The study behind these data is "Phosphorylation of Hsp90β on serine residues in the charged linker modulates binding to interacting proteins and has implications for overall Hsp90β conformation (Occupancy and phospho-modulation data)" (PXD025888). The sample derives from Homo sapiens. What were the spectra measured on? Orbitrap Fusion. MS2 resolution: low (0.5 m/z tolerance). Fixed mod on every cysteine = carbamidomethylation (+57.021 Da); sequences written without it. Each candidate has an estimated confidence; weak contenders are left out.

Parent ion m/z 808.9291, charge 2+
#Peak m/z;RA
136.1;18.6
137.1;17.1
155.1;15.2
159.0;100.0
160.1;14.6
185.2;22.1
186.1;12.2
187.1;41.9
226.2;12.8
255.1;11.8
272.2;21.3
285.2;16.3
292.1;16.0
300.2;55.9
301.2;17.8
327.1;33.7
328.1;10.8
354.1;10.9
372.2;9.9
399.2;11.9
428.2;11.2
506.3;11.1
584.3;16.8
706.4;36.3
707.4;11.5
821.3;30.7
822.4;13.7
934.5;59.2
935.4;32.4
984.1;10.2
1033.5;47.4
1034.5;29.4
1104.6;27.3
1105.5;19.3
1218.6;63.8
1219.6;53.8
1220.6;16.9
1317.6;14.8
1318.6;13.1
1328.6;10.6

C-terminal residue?
Arginine, i.e. R.

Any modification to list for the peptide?
Yes, namely a heavy SILAC label on R15.

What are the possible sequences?
1. DALVNAVIDSLSAYR[Label:13C(6)15N(4)] | almost certain, 99%

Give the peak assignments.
[(136.1, "Y immonium"), (159.0, "a2"), (185.2, "y1"), (187.1, "b2"), (272.2, "a3"), (300.2, "b3"), (399.2, "b4"), (506.3, "y4"), (584.3, "b6"), (706.4, "y6"), (707.4, "y6 isotope"), (821.3, "y7"), (822.4, "y7 isotope"), (934.5, "y8"), (935.4, "y8 isotope"), (1033.5, "y9"), (1034.5, "y9 isotope"), (1104.6, "y10"), (1105.5, "y10 isotope"), (1218.6, "y11"), (1219.6, "y11 isotope"), (1317.6, "y12"), (1318.6, "y12 isotope")]